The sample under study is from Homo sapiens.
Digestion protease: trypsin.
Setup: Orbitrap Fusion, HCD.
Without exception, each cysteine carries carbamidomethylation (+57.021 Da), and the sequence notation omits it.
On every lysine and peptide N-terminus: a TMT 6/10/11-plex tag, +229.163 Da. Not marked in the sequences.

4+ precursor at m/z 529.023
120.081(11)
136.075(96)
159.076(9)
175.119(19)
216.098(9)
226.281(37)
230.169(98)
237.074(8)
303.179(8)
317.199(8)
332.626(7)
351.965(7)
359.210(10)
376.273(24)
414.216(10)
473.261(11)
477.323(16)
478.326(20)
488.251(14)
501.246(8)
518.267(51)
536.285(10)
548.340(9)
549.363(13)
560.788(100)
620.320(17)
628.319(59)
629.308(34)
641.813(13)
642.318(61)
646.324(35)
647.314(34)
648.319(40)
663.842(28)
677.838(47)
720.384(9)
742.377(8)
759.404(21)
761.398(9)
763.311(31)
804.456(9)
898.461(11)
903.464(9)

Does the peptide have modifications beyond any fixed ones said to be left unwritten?
None.

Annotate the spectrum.
175.119 is y1 +R | 303.179 is y2 +Q | 518.267 is y4 +SQ | 646.324 is y5 +Q | 759.404 is y6 +L | 359.210 is b1 +E | 488.251 is b2 +E | 763.311 is b4 +CD | 560.788 is b5 2+ +K | 642.318 is b6 2+ +Y | 677.838 is b7 2+ +A | 628.319 is y5-H2O | 742.377 is y6-NH3 | 216.098 is int. QS | 136.075 is immonium Y | 230.169 is whole tag

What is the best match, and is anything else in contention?
EECDKYALQSQQR
Match probability: 99%

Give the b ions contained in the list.
b1, b2, b4, b5, b6 and b7.

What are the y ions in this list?
y1, y2, y4, y5 and y6.

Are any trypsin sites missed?
Uncut after K5; total 1.